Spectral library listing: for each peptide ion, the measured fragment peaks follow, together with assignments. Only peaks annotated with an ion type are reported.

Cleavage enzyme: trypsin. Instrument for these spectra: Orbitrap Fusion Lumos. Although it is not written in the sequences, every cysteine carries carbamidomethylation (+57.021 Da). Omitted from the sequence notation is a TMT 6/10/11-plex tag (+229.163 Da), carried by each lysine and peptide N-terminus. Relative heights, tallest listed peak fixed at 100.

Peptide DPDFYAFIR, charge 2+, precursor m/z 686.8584
* 120.080 -> 15 [F immonium]
* 136.075 -> 13 [Y immonium]
* 158.092 -> 5 [y1-NH3]
* 175.118 -> 29 [y1]
* 213.086 -> 8 [int PD]
* 230.170 -> 21 [tag ion]
* 271.176 -> 7 [y2-NH3]
* 311.138 -> 3 [int FY]
* 345.197 -> 47 [b1]
* 360.154 -> 9 [int PDF]
* 382.176 -> 6 [int FYA]
* 418.244 -> 3 [y3-NH3]
* 523.218 -> 7 [int PDFY]
* 557.276 -> 30 [b3]
* 594.254 -> 6 [int PDFYA]
* 669.371 -> 4 [y5]
* 676.349 -> 4 [a4]
* 704.345 -> 26 [b4]
* 816.439 -> 43 [y6]
* 839.414 -> 5 [a5]
* 867.407 -> 20 [b5]
* 910.447 -> 4 [a6]
* 931.466 -> 4 [y7]
* 938.443 -> 27 [b6]
* 1011.497 -> 3 [y8-NH3]
* 1028.518 -> 100 [y8]
* 1057.517 -> 6 [a7]
* 1085.512 -> 11 [b7]
Conf.: secure

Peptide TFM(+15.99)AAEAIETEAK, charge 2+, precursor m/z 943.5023
* 230.170 -> 100 [tag ion]
* 272.124 -> 6 [int AAE]
* 303.223 -> 22 [a1]
* 331.217 -> 52 [b1]
* 376.275 -> 37 [y1]
* 447.312 -> 43 [y2]
* 450.291 -> 62 [a2]
* 478.286 -> 28 [b2]
* 561.323 -> 25 [b3-CH4SO]
* 576.354 -> 17 [y3]
* 625.321 -> 8 [b3]
* 632.360 -> 21 [b4-CH4SO]
* 677.402 -> 33 [y4]
* 703.397 -> 24 [b5-CH4SO]
* 806.444 -> 21 [y5]
* 832.439 -> 34 [b6-CH4SO]
* 896.439 -> 9 [b6]
* 903.475 -> 31 [b7-CH4SO]
* 911.503 -> 21 [precursor-CH4SO^2+]
* 919.528 -> 12 [y6]
* 990.566 -> 12 [y7]
* 1016.558 -> 14 [b8-CH4SO]
* 1119.603 -> 7 [y8]
* 1145.600 -> 8 [b9-CH4SO]
* 1190.641 -> 11 [y9]
* 1344.714 -> 7 [y11-CH4SO]
Conf.: secure